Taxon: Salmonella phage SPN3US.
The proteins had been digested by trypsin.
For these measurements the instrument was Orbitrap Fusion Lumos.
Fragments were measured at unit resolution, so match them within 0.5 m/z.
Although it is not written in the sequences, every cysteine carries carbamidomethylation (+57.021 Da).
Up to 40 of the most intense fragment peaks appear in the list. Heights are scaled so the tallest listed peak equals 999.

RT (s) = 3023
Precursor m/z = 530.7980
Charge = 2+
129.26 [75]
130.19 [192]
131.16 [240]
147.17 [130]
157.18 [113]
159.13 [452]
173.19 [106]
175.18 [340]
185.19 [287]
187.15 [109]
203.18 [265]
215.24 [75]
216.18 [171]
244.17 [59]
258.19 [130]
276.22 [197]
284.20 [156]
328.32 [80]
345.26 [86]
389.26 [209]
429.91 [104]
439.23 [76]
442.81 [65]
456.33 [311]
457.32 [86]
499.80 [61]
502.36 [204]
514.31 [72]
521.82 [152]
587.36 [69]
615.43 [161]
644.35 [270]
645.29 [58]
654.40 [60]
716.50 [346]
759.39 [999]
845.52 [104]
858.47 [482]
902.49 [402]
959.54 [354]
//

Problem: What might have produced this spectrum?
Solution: TGGETLLIEK, confident

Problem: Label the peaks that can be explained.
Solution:
| m/z | ion |
|---|---|
| 129.26 | y1-H2O |
| 130.19 | y1-NH3 |
| 131.16 | a2 |
| 147.17 | y1 |
| 159.13 | b2 |
| 216.18 | b3 |
| 258.19 | y2-H2O |
| 276.22 | y2 |
| 345.26 | b4 |
| 389.26 | y3 |
| 442.81 | y8-H2O(2+) |
| 502.36 | y4 |
| 521.82 | prec-H2O(2+) |
| 615.43 | y5 |
| 644.35 | a7 |
| 654.40 | b7-H2O |
| 716.50 | y6 |
| 845.52 | y7 |
| 902.49 | y8 |
| 959.54 | y9 |

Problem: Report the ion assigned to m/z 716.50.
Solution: The signal at m/z 716.50 is annotated y6: the last 6 residues (TLLIEK), charge 1+.

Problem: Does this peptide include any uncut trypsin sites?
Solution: No.